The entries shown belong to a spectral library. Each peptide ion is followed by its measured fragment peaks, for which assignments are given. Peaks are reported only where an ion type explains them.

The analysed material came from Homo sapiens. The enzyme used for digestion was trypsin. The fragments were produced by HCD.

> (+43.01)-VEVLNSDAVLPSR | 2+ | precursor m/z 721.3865
102.055	9	Imm-E
115.087	23	a1
143.081	45	b1
175.119	20	y1
185.165	17	internal VL-CO
201.123	14	internal EV-CO
213.160	6	internal VL
229.118	17	internal EV
272.124	91	b2
343.199	17	a3
359.204	100	y3
371.192	83	b3
472.288	53	y4
484.278	25	b4
571.351	11	y5
642.391	16	y6
757.422	19	y7
844.452	30	y8
940.479	30	y9-H2O
941.466	15	y9-NH3
958.497	61	y9
1053.562	11	y10-H2O
1071.580	54	y10
ID confidence: very strong

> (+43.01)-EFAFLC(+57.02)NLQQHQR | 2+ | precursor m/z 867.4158
120.081	24	Imm-F
145.060	3	a1
173.055	24	b1
175.119	16	y1
303.176	23	y2
320.124	62	b2
366.180	3	internal FAF
373.154	3	b3-H2O
391.161	100	b3
440.236	26	y3
538.229	39	b4
542.259	13	y8(2+)
568.295	21	y4
598.798	15	y9(2+)
651.317	13	b5
663.822	3	y10-NH3(2+)
672.333	18	y10(2+)
696.353	22	y5
707.853	16	y11(2+)
772.879	3	y12-NH3(2+)
781.389	22	y12(2+)
809.436	16	y6
858.901	18	p-NH3(2+)
923.483	24	y7
1038.479	3	b8
1066.484	8	y8-NH3
1083.509	67	y8
1179.562	3	y9-NH3
1196.595	47	y9
1343.664	33	y10
1414.708	11	y11
ID confidence: very strong